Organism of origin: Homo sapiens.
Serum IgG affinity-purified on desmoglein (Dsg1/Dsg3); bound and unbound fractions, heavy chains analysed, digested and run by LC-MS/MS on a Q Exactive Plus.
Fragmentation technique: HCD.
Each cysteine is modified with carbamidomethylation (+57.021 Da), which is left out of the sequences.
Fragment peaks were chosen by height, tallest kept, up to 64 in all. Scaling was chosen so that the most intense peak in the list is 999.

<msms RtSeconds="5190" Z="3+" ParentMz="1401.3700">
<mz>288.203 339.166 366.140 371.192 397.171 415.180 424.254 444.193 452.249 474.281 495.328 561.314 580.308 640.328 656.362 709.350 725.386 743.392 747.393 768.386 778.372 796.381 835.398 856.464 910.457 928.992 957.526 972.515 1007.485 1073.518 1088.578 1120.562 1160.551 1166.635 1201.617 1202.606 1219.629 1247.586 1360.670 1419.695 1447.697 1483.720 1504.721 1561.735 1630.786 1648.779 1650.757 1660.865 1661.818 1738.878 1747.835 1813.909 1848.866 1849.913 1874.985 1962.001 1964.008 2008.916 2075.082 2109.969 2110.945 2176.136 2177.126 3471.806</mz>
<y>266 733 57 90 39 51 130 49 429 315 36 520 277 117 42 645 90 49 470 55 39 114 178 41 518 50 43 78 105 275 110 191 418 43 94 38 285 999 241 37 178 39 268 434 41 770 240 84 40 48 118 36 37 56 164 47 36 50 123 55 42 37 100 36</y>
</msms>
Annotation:
mz,ion
288.203,y(2) +IR
474.281,y(3) +W
561.314,y(4) +S
747.393,y(5) +W
910.457,y(6) +Y
1073.518,y(7) +Y
1160.551,y(8) +S
1247.586,y(9) +S
1360.670,y(10) +I
1447.697,y(11) +S
1504.721,y(12) +G
1561.735,y(13) +G
1648.779,y(14) +S
1747.835,y(15) +V
2008.916,y(17) +CT
2109.969,y(18) +T
339.166,b(3)-NH3
452.249,b(4)-NH3
580.308,b(5)-NH3
709.350,b(6)-NH3
796.381,b(7)-NH3
1007.485,b(10)-NH3
1120.562,b(11)-NH3
1219.629,b(12)-NH3
1660.865,b(16)-NH3
1874.985,b(18)-NH3
1962.001,b(19)-NH3
2075.082,b(20)-NH3
2176.136,b(21)-NH3
1088.578,b(21)-NH3 2+
371.192,internal LQE
415.180,internal PSET
495.328,internal PGLVK
2177.126,b(21)-NH3 isotope
Possible identities:
  QVQLQESGPGLVKPSETLSLTCTVSGGSISSYYWSWIR with an M+1 precursor: 80%
  Q[Deamidated]VQLQESGPGLVKPSETLSLTCTVSGGSISSYYWSWIR: 10%
Either deamidation, or the instrument picked a heavier isotope.
From protein: Immunoglobulin heavy variable 4-59 (IGHV4-59, P01825) | Protein positions: 20-57 | Taxon: Homo sapiens | Neutral mass: 4201.088 Da (M+1 peak)